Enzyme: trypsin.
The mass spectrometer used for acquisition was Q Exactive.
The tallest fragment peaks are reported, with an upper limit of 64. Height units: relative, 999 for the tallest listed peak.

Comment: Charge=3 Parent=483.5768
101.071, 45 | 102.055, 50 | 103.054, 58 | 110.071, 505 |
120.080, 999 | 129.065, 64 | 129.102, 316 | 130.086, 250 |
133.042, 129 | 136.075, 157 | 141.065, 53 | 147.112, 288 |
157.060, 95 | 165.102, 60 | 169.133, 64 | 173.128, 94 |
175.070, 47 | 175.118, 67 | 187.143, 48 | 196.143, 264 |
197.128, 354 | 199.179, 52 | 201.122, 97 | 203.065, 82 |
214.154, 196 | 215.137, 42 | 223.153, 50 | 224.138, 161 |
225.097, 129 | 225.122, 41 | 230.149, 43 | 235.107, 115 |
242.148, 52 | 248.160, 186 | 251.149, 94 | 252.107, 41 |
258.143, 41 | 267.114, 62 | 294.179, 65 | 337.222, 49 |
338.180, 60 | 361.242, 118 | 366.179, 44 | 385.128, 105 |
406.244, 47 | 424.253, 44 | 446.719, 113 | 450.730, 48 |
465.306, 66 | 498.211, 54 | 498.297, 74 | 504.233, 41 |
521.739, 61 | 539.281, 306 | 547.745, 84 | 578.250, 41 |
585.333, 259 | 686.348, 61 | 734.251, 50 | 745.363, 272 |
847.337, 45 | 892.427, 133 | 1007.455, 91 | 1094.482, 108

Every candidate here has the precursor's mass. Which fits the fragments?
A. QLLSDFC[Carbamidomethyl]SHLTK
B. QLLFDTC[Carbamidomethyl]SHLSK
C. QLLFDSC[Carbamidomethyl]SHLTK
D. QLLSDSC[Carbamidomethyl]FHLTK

QLLSDFC[Carbamidomethyl]SHLTK (A). Counting the matched b and y ions gives 13 for A, 5 for B, 9 for C and 11 for D.

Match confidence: firm
Fragment matches:
101.071: a1
110.071: Imm-H
120.080: Imm-F
129.102: y1-H2O
130.086: y1-NH3
133.042: Imm-C(cam)
147.112: y1
173.128: int LS-CO
175.070: int SD-CO
187.143: int LT-CO
197.128: int LT-H2O
201.122: int LS
203.065: int SD
214.154: a2
215.137: int LT
223.153: int HL-CO
224.138: b2-H2O
225.097: int SH
225.122: b2-NH3
230.149: y2-H2O
242.148: b2
248.160: y2
251.149: int HL
337.222: b3-H2O
338.180: int SHL
361.242: y3
385.128: int C[Carbamidomethyl]SH
424.253: b4-H2O
446.719: y7(2+)
498.211: int C[Carbamidomethyl]SHL
498.297: y4
504.233: y8(2+)
539.281: b5-H2O
547.745: y9(2+)
585.333: y5
686.348: b6-H2O
745.363: y6
892.427: y7
1007.455: y8
1094.482: y9